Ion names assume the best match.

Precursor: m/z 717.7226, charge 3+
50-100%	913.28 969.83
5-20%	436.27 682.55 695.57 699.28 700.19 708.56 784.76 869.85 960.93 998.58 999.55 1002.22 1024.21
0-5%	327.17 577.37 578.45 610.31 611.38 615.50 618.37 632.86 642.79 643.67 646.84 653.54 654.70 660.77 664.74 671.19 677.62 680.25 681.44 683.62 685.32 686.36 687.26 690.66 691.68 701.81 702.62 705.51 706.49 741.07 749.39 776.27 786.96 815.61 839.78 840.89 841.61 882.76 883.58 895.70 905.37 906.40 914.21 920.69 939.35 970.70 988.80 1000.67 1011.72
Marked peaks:
327.17: b3
615.50: y5
815.61: y7
840.89: y14²⁺
869.85: y15²⁺
913.28: y16²⁺
969.83: y17²⁺
Leading candidate: NVISGISC(+57.02)DKDFTVINIKK
Conf.: 0.99
Competing matches: nothing close
Modified residues: carbamidomethylation on C8
Formula: C94H159N25O30S
Calculated mass: 2150.1405 Da
Share of listed intensity explained: 47%
Cleavages seen: 6 of 18
Source protein: Aspartokinase (thrA, A0A0H3KCK0)
Protein's organism: Staphylococcus aureus
Observed mass: 2150.146 Da
Order not fixed by the main ion series: N1-V2, I6-F12, T13-V14, I15-K19

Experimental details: Organism: Staphylococcus aureus subsp. aureus str. Newman. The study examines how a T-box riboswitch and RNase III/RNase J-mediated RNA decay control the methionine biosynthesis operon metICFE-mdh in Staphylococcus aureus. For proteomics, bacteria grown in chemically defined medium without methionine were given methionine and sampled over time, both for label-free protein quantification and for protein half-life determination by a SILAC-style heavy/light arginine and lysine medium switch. Experimental condition: strain: Newman; material: cells; medium: chemically defined medium without methionine; treatment: methionine addition after methionine deprivation; dose: 10 mM methionine; time: 240 min after methionine addition; method: Orbitrap Elite, label-free. The sample was digested using trypsin. Dissociation method: CID. Low-resolution MS/MS; allow 0.5 m/z on fragment masses.